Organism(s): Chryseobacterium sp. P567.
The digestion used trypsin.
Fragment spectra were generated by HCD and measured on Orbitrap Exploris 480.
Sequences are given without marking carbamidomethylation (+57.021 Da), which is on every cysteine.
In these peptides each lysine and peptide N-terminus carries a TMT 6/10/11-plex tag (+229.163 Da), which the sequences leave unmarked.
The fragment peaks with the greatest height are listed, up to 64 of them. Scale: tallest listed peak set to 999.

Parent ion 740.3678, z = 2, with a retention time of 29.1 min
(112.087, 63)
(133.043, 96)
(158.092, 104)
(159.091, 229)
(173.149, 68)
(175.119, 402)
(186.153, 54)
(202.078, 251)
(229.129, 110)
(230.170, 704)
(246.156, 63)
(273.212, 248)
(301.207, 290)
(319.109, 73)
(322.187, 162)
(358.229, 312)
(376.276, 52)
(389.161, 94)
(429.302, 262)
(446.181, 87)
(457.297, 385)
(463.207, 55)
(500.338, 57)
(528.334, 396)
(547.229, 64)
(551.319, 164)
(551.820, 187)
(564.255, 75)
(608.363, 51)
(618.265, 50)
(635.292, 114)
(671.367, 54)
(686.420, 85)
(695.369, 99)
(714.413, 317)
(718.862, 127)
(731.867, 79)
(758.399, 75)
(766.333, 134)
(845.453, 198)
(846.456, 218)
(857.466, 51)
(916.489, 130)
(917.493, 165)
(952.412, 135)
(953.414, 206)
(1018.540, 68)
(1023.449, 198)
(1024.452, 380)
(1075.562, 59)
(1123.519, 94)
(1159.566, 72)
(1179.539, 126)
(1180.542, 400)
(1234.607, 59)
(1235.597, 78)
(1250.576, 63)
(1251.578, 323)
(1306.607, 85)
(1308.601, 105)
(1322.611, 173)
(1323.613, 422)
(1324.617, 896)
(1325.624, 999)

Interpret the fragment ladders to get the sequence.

The precursor, m/z 740.3678 with charge state 2+, has neutral mass 1478.721 Da.

y ladder (C-terminus first), start = water + proton (19.018):
y1 175.119: +156.101 = R
y2 246.156: +71.037 = A
y4 463.207: +217.051 = a mass that would fit C(+57.02) + G
y5 564.255: +101.048 = T
y6 635.292: +71.037 = A
y7 766.333: +131.041 = M
y8 952.412: +186.079 = W
y9 1023.449: +71.037 = A
y(n) 1179.539: +156.090 = a mass that would fit R, or G + V
From the final y ion to the full peptide (MH+): 300.19 = A with the terminal +229.16

The b ladder begins at 1.007 (a proton) and is read from the N-terminus:
b1 301.207: +300.200 = A with the terminal +229.16
b2 358.229: +57.022 = G
b3 457.297: +99.068 = V
b4 528.334: +71.037 = A
b5 714.413: +186.079 = W
b6 845.453: +131.040 = M
b7 916.489: +71.036 = A

The steps fix AGVAWMAT[217.051]AR, where a mass stands for residues that they leave open.

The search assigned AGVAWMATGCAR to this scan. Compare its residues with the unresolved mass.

The gap of 217.051 is GC(+57.02), calculated 217.052.
The whole peptide comes to 1478.733 Da, against 1478.721 measured.

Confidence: highly likely
Peak assignments:
112.087	imm R-NH3
133.043	imm C(cam)
158.092	y1-NH3
159.091	imm W
175.119	y1
229.129	y2-NH3
230.170	cleaved tag
246.156	y2
273.212	a1
301.207	b1
319.109	internal TGC
358.229	b2
389.161	y3-NH3
429.302	a3
446.181	y4-NH3
457.297	b3
463.207	y4
500.338	a4
528.334	b4
547.229	y5-NH3
564.255	y5
618.265	y6-NH3
635.292	y6
686.420	a5
714.413	b5
731.867	precursor-NH3++
766.333	y7
845.453	b6
916.489	b7
952.412	y8
1023.449	y9
1179.539	y11